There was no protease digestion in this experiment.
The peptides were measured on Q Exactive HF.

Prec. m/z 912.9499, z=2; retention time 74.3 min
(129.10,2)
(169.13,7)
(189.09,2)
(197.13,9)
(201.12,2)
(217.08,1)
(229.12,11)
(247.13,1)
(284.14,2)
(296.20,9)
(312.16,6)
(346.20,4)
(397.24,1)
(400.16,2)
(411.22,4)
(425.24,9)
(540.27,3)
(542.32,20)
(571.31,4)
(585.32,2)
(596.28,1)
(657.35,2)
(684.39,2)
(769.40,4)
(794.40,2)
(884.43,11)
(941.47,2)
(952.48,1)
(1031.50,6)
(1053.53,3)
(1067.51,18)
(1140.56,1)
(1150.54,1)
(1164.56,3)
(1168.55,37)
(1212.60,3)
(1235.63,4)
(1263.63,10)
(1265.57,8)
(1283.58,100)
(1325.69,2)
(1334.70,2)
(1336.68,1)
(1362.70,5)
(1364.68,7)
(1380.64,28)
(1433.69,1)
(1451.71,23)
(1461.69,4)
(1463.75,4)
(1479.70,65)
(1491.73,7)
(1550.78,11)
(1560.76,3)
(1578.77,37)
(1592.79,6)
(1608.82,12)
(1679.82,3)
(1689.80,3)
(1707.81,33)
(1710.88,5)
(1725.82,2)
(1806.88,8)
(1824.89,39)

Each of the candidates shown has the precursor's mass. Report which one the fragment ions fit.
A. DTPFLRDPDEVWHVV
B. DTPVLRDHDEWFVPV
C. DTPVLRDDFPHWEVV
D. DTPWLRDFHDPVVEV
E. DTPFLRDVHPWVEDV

The answer is D, DTPWLRDFHDPVVEV.

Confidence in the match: 0.99
Assigned peaks: {"169.13": "int. PV-CO", "189.09": "a2", "197.13": "int. PV", "217.08": "b2", "229.12": "y2-H2O", "247.13": "y2", "284.14": "int. PW", "296.20": "int. PVV", "312.16": "int. DPV", "346.20": "y3", "400.16": "int. DFH", "411.22": "int. DPVV", "425.24": "int. PVVE", "542.32": "y5", "657.35": "y6", "769.40": "b6", "794.40": "y7", "884.43": "b7", "941.47": "y8", "1031.50": "b8", "1140.56": "a9", "1150.54": "b9-H2O", "1168.55": "b9", "1212.60": "y10", "1265.57": "b10-H2O", "1283.58": "b10", "1325.69": "y11", "1380.64": "b11", "1451.71": "a12", "1461.69": "b12-H2O", "1479.70": "b12", "1550.78": "a13", "1560.76": "b13-H2O", "1578.77": "b13", "1608.82": "y13", "1679.82": "a14", "1689.80": "b14-H2O", "1707.81": "b14", "1824.89": "precursor"}